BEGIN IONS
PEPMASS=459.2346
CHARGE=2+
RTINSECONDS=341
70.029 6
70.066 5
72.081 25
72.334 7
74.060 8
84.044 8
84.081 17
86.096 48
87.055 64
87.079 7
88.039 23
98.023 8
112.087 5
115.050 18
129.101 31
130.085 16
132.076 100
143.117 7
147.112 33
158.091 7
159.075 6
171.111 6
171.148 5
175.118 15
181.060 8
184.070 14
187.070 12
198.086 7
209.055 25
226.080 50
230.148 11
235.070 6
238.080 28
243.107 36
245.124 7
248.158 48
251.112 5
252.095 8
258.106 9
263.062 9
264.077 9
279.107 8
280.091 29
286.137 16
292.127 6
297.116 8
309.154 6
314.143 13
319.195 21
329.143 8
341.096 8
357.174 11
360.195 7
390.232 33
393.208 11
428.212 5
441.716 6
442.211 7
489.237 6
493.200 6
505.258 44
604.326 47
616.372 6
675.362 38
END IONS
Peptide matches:
#1 NQAVDAATK	0.99
Modifications: none; Mass error: -7.4 ppm; Intensity explained: 58%; Bond coverage: 7 of 8; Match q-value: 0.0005
Fragment ions:
147.112	y1
248.158	y2
319.195	y3
390.232	y4
505.258	y5
604.326	y6
675.362	y7
243.107	b2
314.143	b3
129.101	y1-H2O
130.085	y1-NH3
230.148	y2-H2O
393.208	y8-H2O++
226.080	b2-NH3
297.116	b3-NH3
87.055	a1
143.117	internal-AV-CO
159.075	internal-DA-CO
171.111	internal-AV
187.070	internal-DA
258.106	internal-DAA
286.137	internal-AVD
357.174	internal-AVDA
72.081	immonium V
74.060	immonium T
84.044	immonium Q-NH3
84.081	immonium K-NH3
88.039	immonium D

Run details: The sample was sourced from Nitrospira moscoviensis. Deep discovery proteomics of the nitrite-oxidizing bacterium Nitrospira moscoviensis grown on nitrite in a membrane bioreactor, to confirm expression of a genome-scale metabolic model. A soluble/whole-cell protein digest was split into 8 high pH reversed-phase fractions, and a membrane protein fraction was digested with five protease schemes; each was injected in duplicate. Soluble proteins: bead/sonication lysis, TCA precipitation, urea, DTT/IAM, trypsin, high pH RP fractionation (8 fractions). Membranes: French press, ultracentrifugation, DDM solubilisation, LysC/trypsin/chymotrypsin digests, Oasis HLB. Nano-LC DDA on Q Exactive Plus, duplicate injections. Experimental condition: run type: fraction series; strain: M-1; genome: NZ_CP011801.1; material: cells; medium: NOB mineral salts medium with nitrite; setting: membrane bioreactor, steady state; extract: soluble protein fraction, high pH reversed-phase fractionated; fraction: high pH fraction 1. Digestion enzyme: trypsin.